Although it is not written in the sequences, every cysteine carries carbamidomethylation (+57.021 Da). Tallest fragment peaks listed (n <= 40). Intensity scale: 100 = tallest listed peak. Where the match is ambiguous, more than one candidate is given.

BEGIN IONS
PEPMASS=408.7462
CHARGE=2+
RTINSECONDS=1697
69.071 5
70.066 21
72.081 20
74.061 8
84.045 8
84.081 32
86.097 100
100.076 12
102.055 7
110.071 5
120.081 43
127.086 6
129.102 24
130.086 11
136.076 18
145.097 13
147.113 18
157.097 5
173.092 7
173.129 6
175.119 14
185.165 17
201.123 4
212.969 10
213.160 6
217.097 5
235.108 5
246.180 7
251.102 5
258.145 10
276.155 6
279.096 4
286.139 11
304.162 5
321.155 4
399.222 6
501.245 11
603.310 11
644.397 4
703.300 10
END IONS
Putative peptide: ATGEVLVK
Estimated confidence: good, 90%
Error: +3.2 ppm
Backbone bonds with an ion: 3 of 7
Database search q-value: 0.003
From protein: GDP-mannose 4,6-dehydratase (DPMN_070452, A0A9D3Z673)
Organism: Dreissena polymorpha
Order not fixed by the main ion series: A1-T2, G3-L6
Explained peaks:
  72.081 immonium V
  74.061 immonium T
  84.045 immonium E-H2O
  84.081 immonium K-NH3
  86.097 immonium L/I
  102.055 immonium E
  129.102 y1-H2O+
  130.086 y1-NH3+
  145.097 a2+
  147.113 y1+
  173.092 b2+
  246.180 y2+
  286.139 int. GEV
  399.222 int. GEVL
  644.397 y6+

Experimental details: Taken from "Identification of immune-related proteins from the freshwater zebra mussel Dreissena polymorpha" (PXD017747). Source organism: Dreissena polymorpha. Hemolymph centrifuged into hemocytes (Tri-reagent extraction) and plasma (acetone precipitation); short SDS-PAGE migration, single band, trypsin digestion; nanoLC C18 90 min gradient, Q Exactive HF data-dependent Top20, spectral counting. Proteins were proteolysed with trypsin. Spectrometer: Q Exactive HF.